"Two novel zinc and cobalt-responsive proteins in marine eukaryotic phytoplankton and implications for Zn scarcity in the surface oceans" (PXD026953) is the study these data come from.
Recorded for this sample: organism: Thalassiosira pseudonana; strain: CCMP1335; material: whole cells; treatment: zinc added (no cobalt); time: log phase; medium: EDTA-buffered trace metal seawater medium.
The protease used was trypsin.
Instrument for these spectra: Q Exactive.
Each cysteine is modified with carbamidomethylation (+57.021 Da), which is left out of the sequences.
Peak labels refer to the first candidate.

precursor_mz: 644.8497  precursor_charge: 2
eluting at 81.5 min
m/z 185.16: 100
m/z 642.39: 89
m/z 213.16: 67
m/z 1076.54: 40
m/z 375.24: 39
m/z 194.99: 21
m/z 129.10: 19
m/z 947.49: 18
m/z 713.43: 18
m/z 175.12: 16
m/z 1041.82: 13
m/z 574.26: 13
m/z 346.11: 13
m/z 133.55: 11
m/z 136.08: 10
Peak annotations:
* 175.12 = y_1
* 375.24 = y_3
* 642.39 = y_6
* 713.43 = y_7
* 947.49 = y_9
* 1076.54 = y_10
* 213.16 = b_2
* 185.16 = a_2
Top candidate: LVESM[+15.9949]APGIISR - 99%
Modifications: oxidation on M5
Calculated monoisotopic mass: 1287.6857 Da
Error: -0.6 ppm
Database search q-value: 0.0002